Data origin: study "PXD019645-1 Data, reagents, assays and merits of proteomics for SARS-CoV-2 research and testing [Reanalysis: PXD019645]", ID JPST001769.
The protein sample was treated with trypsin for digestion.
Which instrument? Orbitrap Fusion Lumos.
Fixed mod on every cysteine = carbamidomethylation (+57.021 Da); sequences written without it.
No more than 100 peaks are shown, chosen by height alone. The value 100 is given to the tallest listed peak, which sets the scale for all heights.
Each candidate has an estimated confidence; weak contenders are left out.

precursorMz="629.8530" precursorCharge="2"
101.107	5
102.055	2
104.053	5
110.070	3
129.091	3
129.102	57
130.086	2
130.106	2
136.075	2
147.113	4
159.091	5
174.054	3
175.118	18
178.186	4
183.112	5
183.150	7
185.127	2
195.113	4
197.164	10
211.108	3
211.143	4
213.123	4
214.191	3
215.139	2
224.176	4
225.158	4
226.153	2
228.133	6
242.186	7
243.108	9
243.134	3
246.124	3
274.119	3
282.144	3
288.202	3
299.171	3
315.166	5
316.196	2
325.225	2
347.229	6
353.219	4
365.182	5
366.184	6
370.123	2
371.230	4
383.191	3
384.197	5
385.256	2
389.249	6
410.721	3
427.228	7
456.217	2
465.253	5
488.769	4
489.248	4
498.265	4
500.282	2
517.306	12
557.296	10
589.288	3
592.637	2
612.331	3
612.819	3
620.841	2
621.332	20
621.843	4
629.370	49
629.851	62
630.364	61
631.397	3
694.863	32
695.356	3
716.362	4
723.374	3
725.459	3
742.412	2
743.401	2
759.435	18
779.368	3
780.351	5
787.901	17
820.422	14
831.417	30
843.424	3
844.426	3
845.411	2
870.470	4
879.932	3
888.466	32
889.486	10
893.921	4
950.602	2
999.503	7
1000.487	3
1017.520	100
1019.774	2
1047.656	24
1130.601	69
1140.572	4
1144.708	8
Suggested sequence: KLEEEIQTLR
Match probability: 0.99
Other candidates: -
Modified residues: none
Molecular formula: C54H95N15O19
Calculated mass: 1257.6929 Da
Precursor mass error: -1.1 ppm
Bond coverage: 9 of 9
Measured neutral mass: 1257.691 Da
Order not shown by the fragments: none
Fragment assignments:
101.107: a1
102.055: immonium E
175.118: y1
214.191: a2
215.139: internal-TL
224.176: b2-H2O
225.158: b2-NH3
242.186: b2
243.134: internal-LE
288.202: y2
315.166: b5²⁺
353.219: b3-H2O
371.230: b3
389.249: y3
500.282: y4-NH3
517.306: y4
557.296: y9-NH3²⁺
620.841: precursor-H2O²⁺
621.332: precursor-NH3²⁺
629.851: precursor²⁺
742.412: y6-NH3
759.435: y6
888.466: y7
999.503: y8-H2O
1000.487: y8-NH3
1017.520: y8
1130.601: y9